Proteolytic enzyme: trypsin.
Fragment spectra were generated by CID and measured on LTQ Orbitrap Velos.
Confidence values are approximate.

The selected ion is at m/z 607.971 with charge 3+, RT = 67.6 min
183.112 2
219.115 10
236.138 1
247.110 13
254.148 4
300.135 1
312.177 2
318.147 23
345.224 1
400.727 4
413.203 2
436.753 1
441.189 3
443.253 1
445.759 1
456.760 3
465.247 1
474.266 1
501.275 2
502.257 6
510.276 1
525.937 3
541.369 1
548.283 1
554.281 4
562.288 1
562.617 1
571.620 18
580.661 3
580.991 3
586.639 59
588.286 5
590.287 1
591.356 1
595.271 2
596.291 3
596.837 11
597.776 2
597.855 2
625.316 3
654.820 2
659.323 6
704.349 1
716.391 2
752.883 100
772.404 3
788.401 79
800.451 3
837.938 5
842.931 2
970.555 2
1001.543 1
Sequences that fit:
1. M(ox)VAPVVDELAEEYKGR	90%
Formula: C79H128N20O27S | Calculated mass: 1820.8979 Da | Order not fixed by the main ion series: P4-V5, V6-R16
Peak assignments:
b2-CH4SO	183.112
a2	219.115
b2	247.110
b3-CH4SO	254.148
b3-H2O	300.135
b3	318.147
y13^3	502.257
y14^3	525.937
precursor-CH4SO^3	586.639
y11^2	654.820
y13^2	752.883
y14^2	788.401
y15^2	837.938